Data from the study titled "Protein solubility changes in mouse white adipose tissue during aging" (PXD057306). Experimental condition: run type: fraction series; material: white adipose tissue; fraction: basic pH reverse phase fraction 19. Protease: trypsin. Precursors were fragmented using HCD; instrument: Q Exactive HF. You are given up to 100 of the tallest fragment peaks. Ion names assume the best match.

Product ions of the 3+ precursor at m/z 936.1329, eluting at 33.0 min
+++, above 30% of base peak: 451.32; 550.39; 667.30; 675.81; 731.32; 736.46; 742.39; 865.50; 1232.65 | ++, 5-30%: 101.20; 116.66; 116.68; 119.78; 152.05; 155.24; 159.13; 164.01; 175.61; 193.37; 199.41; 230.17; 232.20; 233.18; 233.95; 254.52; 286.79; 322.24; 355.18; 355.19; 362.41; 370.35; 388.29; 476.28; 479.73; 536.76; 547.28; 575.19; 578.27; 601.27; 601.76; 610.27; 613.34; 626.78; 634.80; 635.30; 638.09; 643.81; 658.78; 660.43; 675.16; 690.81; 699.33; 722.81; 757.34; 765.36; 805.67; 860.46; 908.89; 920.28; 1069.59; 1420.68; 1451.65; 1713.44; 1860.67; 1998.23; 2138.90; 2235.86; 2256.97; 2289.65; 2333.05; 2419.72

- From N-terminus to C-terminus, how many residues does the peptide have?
  It contains 19 residues.

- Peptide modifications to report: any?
  Yes, this peptide carries a TMTpro tag on the N-terminus, oxidation on M8 and a TMTpro tag on K19.

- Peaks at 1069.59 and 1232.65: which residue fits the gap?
  Gap: 163.06 | Match: tyrosine (Y) | Residue mass: 163.06

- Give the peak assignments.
  451.32 [y1 +K[TMTpro]], 550.39 [y2 +V], 736.46 [y4 +GE], 865.50 [y5 +E], 1069.59 [y7 +GF], 1232.65 [y8 +Y], 476.28 [b2 +[TMTpro]-GN], 613.34 [b3 +H], 742.39 [b4 +E], 479.73 [b6++ +TD], 536.76 [b7++ +N], 610.27 [b8++ +M[Oxidation]], 667.30 [b9++ +N], 731.32 [b10++ +Q], 2256.97 [b17], 601.27 [b8-H2O++], 601.76 [b8-NH3++], 658.78 [b9-NH3++], 722.81 [b10-NH3++]

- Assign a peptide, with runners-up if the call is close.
  [TMTpro]-GNHETDNM[Oxidation]NQIYGFEGEVK[TMTpro]
Probability: 0.99
Other contenders: none

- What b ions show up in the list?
  b2, b3, b4, b6, b7, b8, b9, b10 and b17.

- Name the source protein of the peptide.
  Serine/threonine-protein phosphatase 5 (Ppp5c, Q60676), residues 302 to 320.